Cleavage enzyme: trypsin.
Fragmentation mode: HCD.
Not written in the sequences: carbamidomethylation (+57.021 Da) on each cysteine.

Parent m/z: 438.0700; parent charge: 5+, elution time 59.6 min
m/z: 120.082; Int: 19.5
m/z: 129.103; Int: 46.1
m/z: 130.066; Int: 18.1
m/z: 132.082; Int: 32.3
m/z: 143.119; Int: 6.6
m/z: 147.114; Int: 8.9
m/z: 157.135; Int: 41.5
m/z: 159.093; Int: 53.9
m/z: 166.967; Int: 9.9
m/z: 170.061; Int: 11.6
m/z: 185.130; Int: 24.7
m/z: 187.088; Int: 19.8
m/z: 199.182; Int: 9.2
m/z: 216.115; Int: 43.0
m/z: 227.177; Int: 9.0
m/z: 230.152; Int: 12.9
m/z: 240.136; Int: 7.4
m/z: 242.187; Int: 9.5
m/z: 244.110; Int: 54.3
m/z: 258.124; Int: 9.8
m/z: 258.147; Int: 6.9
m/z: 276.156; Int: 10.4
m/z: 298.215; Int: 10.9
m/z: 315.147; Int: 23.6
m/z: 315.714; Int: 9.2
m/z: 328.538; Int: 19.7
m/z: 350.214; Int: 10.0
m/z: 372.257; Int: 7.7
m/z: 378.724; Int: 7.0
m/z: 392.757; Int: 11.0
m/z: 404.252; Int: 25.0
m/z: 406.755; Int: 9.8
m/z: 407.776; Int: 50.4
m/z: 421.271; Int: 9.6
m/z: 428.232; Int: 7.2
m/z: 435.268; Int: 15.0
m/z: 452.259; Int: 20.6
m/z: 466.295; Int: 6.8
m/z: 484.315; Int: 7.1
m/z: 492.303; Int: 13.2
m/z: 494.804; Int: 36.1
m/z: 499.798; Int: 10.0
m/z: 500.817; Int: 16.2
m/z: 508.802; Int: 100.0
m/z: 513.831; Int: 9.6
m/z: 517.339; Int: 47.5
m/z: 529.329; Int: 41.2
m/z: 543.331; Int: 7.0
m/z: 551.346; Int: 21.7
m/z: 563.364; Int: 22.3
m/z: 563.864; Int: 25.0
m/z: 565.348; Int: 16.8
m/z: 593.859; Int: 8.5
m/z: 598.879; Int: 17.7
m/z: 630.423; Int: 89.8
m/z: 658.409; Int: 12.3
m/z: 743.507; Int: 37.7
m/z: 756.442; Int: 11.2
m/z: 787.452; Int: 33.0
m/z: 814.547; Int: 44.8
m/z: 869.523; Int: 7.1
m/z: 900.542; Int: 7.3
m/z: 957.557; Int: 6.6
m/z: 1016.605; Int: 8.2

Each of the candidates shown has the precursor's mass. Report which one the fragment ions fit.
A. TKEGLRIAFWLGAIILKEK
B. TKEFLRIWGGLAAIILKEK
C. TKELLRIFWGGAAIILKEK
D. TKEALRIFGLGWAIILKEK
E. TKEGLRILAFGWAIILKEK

Choose D, TKEALRIFGLGWAIILKEK.

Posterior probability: 98%
Marked peaks:
ion	m/z
immonium F	120.082
y(1)-H2O	129.103
y(1)	147.114
internal AL-CO	157.135
immonium W	159.093
internal AL	185.130
internal II-CO	199.182
internal GW-CO	216.115
internal II	227.177
b(2)	230.152
internal LK	242.187
internal GW	244.110
internal WA	258.124
y(2)-H2O	258.147
y(2)	276.156
internal AII	298.215
internal GWA	315.147
y(5)²⁺	315.714
b(6)²⁺	350.214
y(6)²⁺	372.257
y(3)	404.252
b(7)²⁺	406.755
y(7)²⁺	407.776
internal LGWA	428.232
internal ILKE	484.315
y(8)-NH3²⁺	492.303
b(9)-H2O²⁺	499.798
y(8)²⁺	500.817
b(9)²⁺	508.802
y(4)	517.339
y(9)²⁺	529.329
b(10)²⁺	565.348
b(11)²⁺	593.859
y(5)	630.423
y(6)	743.507
y(7)	814.547
b(9)	1016.605